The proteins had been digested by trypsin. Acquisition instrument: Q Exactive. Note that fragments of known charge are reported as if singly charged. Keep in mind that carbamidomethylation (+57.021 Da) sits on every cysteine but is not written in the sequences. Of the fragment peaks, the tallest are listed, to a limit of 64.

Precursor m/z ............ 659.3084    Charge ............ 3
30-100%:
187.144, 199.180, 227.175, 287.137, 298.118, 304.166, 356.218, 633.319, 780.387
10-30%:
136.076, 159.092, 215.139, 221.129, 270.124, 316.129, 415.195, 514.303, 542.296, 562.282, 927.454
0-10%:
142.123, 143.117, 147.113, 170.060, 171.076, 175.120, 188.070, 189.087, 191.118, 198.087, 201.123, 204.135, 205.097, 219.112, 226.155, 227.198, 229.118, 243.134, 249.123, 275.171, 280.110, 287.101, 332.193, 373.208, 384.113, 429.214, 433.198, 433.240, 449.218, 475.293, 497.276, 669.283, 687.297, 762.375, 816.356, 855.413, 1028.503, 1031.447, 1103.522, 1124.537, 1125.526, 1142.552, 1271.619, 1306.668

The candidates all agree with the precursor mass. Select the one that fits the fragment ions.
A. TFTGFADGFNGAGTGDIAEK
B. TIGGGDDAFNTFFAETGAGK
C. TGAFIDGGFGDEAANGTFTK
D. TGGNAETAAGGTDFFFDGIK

Answer: B
The matched b and y ions number 2 for A, 13 for B, 1 for C and 1 for D.

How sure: secure
Annotation:
147.11: y1
187.14: a2
204.14: y2
215.14: b2
275.17: y3
287.10: int(GGGD)
287.14: int(TGAG)
332.19: y4
433.24: y5
562.28: y6
633.32: y7
669.28: b8-H2O
687.30: b8
762.38: y8-H2O
780.39: y8
816.36: b9-H2O
927.45: y9
1028.50: y10
1031.45: b11-H2O
1124.54: y11-H2O
1125.53: y11-NH3
1142.55: y11